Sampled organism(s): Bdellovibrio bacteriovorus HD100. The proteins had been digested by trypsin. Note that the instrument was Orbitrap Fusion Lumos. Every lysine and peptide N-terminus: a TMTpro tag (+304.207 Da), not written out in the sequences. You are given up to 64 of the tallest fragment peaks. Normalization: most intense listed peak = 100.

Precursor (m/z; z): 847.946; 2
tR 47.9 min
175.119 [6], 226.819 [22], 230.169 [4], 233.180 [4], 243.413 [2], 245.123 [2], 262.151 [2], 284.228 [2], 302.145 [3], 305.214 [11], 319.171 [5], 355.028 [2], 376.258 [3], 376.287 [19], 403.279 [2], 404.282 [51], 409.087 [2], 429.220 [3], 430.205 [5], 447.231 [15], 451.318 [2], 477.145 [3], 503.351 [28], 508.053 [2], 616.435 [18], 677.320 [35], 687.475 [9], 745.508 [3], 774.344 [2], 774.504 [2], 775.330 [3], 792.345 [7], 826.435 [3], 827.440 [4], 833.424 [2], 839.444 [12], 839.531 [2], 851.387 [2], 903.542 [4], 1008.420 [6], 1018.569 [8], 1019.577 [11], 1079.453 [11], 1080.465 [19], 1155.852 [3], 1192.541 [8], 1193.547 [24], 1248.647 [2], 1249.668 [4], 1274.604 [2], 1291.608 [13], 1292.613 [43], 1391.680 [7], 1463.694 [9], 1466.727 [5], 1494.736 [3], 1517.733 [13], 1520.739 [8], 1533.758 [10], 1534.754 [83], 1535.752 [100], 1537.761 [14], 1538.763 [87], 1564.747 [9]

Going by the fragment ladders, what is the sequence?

The precursor at m/z 847.946 with charge 2+ has a neutral mass of 1693.877 Da.

y ladder (C-terminus first), start = water + proton (19.018):
y1 175.119: +156.101 = R
y2 262.151: +87.032 = S
y3 319.171: +57.020 = G
y4 447.231: +128.060 = Q
y6 677.320: +230.089 = possibly E + T, or M + V
y7 792.345: +115.025 = D
y9 1008.420: +216.075 = possibly C + L/I, or D + T, or E + S
y10 1079.453: +71.033 = A
y11 1192.541: +113.088 = L/I
y12 1291.608: +99.067 = V
The whole peptide (MH+) lies 403.28 above the last y ion, matching V with the terminal +304.21

Series: b; read from: N-terminus; start: a proton (1.007):
b1 404.282: +403.275 = V with the terminal +304.21
b2 503.351: +99.069 = V
b3 616.435: +113.084 = L/I
b4 687.475: +71.040 = A
b5 774.504: +87.029 = S
b6 903.542: +129.038 = E
b7 1018.569: +115.027 = D
b9 1248.647: +230.078 = possibly E + T

Partial sequence: VVLASED(230.078 Da)QGSR. Leu and Ile weigh the same, so both are written L.

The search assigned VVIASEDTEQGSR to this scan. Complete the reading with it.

- TE: calculated 230.090, observed 230.078
Calculated mass 1693.881 Da; observed 1693.877 Da.

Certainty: 0.99
Interpreted peaks:
175.119,y(1)
245.123,y(2)-NH3
262.151,y(2)
302.145,y(3)-NH3
305.214,cleaved tag
319.171,y(3)
376.287,a(1)
404.282,b(1)
429.220,y(4)-H2O
430.205,y(4)-NH3
447.231,y(4)
503.351,b(2)
616.435,b(3)
677.320,y(6)
687.475,b(4)
774.344,y(7)-H2O
774.504,b(5)
792.345,y(7)
903.542,b(6)
1008.420,y(9)
1018.569,b(7)
1079.453,y(10)
1192.541,y(11)
1248.647,b(9)
1291.608,y(12)